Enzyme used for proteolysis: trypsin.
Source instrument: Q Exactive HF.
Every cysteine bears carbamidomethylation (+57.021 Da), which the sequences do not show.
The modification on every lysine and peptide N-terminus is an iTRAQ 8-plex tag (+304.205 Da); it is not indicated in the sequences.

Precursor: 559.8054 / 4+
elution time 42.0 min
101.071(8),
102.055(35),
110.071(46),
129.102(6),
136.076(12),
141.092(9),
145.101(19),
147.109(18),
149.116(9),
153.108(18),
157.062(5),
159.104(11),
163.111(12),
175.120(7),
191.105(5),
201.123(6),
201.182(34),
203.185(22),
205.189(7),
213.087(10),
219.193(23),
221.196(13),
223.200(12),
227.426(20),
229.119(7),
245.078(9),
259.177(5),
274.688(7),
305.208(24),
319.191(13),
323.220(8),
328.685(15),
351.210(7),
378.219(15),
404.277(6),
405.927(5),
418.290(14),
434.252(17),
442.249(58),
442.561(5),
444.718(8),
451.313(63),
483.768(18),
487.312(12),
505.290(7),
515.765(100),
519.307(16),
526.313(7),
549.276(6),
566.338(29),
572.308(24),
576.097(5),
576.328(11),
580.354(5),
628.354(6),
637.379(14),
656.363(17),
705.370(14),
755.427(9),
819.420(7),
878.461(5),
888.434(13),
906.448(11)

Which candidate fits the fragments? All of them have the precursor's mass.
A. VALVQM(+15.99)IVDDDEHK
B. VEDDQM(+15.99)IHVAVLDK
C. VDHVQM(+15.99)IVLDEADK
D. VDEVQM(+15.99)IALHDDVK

C
The b and y ion matches total 2 for A, 3 for B, 13 for C and 3 for D.

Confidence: near certain
Peak annotations:
ion	m/z
y1+	451.313
y2+	566.338
y3+	637.379
y3++	319.191
b1+	404.277
b2+	519.307
b3+	656.363
b3++	328.685
b4+	755.427
b4++	378.219
b5++	442.249
b6++	515.765
b7++	572.308
internal LD-CO	201.123
internal LD	229.119
internal DE	245.078
Q immonium	101.071
E immonium	102.055
H immonium	110.071
intact tag	305.208